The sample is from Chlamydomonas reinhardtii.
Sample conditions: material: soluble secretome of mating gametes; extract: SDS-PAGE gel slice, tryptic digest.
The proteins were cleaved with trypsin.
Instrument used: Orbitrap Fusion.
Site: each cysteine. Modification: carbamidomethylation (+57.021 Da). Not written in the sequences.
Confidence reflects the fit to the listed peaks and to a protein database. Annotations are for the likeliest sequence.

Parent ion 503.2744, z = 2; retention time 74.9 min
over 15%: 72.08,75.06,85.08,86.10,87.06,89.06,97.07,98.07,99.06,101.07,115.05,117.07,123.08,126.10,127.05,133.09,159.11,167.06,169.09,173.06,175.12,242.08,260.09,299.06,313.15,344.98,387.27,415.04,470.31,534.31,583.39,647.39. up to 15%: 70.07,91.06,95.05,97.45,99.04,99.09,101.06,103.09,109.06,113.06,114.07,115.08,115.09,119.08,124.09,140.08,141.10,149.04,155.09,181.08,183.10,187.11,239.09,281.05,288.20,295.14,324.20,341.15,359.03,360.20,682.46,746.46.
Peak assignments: 72.08 (Imm-V), 86.10 (Imm-L/I), 173.06 (b2+), 175.12 (y1+), 242.08 (b3-H2O+), 260.09 (b3+), 288.20 (y2+), 324.20 (y5++), 341.15 (b4-H2O+), 360.20 (internal VIM[+15.9949]), 387.27 (y3+), 470.31 (y4-CH4SO+), 534.31 (y4+), 583.39 (y5-CH4SO+), 647.39 (y5+), 682.46 (y6-CH4SO+), 746.46 (y6+)
Putative peptide: GDSVIM[+15.9949]VLR - 99%
PTMs: oxidation on M6; Elemental formula: C42H76N12O14S; Calculated mass: 1004.5325 Da; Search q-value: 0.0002; Protein: Small nuclear ribonucleoprotein Sm D2 (CHLRE_10g453450v5, A8I074); Organism: Chlamydomonas reinhardtii; Measured neutral mass: 1004.534 Da